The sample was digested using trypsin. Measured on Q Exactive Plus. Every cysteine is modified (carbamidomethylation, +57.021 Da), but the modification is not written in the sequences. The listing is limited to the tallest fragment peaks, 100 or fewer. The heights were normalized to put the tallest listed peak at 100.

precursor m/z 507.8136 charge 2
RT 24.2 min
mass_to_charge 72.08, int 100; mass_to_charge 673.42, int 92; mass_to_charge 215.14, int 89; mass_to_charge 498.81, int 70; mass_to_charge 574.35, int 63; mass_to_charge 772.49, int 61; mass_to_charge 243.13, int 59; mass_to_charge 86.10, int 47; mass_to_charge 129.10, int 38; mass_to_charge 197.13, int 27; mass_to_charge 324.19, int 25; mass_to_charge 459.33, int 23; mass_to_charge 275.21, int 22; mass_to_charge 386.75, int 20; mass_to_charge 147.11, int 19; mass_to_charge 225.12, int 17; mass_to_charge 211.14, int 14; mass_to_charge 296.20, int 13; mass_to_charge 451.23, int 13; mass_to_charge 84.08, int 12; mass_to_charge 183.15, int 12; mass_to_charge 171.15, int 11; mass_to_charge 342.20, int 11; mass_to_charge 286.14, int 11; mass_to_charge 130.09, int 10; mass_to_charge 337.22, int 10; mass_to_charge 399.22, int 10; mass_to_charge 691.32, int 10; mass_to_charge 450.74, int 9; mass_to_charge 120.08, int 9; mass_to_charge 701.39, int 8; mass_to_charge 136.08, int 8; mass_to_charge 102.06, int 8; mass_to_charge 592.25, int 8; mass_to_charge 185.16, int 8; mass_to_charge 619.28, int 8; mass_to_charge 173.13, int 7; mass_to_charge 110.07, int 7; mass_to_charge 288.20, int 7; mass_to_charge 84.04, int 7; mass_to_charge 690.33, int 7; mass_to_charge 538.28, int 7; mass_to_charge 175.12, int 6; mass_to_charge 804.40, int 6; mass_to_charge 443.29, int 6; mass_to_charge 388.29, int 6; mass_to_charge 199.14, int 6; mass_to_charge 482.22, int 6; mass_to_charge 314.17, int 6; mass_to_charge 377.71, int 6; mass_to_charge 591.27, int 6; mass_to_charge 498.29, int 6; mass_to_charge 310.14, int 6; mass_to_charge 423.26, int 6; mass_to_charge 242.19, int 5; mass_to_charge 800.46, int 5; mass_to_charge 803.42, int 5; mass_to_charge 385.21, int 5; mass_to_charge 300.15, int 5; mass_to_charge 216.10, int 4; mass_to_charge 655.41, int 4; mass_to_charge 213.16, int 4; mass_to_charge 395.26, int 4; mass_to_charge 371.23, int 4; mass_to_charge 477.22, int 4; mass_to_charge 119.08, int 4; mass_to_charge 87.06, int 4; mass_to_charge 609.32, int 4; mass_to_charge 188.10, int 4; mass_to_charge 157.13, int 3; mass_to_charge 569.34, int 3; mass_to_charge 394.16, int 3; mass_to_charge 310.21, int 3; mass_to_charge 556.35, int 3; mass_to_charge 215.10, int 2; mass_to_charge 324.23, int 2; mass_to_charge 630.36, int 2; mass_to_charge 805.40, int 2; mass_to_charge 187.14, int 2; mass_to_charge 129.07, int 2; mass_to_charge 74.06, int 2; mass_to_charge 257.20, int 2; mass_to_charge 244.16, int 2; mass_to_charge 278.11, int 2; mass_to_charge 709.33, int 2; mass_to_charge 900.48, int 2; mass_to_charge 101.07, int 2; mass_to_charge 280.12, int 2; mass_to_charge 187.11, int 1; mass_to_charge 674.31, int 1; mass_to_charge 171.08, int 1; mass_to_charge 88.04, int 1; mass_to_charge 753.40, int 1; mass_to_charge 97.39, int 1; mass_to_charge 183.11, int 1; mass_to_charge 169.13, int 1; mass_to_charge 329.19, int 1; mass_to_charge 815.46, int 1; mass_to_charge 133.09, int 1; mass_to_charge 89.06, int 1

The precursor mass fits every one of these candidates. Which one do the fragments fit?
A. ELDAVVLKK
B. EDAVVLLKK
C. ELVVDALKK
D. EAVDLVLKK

C (ELVVDALKK). Count the b and y ions that match: 7 for A, 4 for B, 12 for C and 5 for D.

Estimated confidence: 99%
Fragment annotation:
mz,ion
72.08,immonium V
84.04,immonium E-18
84.08,immonium K-17
86.10,immonium L/I
88.04,immonium D
102.06,a1
129.10,y1-18
130.09,y1-17
147.11,y1
171.15,internal VV-28
185.16,internal LV-28
187.11,internal VD-28
199.14,internal VV
213.16,internal LV
215.10,internal VD
215.14,a2
225.12,b2-18
242.19,internal LK
243.13,b2
257.20,y2-18
275.21,y2
286.14,internal VDA
300.15,internal DAL
314.17,internal VVD
324.19,b3-18
337.22,y6^2
342.20,b3
385.21,internal VVDA
386.75,y7^2
388.29,y3
399.22,internal VDAL
423.26,b4-18
443.29,y8^2
459.33,y4
498.81,prec-18^2
538.28,b5-18
574.35,y5
609.32,b6-18
655.41,y6-18
673.42,y6
772.49,y7